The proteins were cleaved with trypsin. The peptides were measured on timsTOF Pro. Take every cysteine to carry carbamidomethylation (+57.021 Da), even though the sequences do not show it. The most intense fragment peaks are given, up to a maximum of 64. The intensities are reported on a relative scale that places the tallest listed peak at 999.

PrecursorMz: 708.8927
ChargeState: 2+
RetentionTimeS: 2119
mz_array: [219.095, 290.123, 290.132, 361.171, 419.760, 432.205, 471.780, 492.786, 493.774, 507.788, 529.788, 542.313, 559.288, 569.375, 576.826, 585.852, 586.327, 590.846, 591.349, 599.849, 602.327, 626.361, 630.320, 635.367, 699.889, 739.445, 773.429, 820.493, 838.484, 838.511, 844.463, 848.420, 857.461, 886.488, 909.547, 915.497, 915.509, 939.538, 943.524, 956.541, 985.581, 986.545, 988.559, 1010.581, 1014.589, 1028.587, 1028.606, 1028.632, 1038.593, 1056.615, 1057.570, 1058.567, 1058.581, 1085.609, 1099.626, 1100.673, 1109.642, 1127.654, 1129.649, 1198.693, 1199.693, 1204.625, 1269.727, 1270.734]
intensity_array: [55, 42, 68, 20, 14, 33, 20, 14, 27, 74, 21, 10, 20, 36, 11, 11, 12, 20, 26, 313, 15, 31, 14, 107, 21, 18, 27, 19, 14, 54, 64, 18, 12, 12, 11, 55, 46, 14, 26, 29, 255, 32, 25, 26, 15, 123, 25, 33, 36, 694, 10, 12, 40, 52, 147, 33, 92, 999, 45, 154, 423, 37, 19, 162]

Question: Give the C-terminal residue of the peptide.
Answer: Glutamate (E).

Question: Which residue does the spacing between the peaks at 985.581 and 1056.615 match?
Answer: gap=71.034; residue=alanine (A); residue mass=71.037

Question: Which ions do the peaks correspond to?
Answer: y2 219.10 | y3 290.13 | y4 361.17 | b8++ 419.76 | y5 432.21 | int. PTAFAA 559.29 | b5 569.38 | b12-H2O++ 590.85 | b12-H2O++ isotope 591.35 | b12++ 599.85 | b13-H2O++ 626.36 | b13++ 635.37 | parent-H2O++ 699.89 | b8-H2O 820.49 | b8 838.51 | y9 848.42 | b9 985.58 | b10 1056.62 | b11-H2O 1109.64 | b11 1127.65 | b12 1198.69 | y12 1204.63 | b13 1269.73

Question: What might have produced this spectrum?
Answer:
#1 VITVRPTAFAAAAE, probability 99%

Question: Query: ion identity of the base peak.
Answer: Assignment for m/z 1127.654: b11, i.e. the first 11 residues (VITVRPTAFAA), charge 1+.

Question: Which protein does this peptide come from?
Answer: Electron transfer flavoprotein subunit alpha (CCNA_00763, A0A0H3C7R1), residues 144 to 157.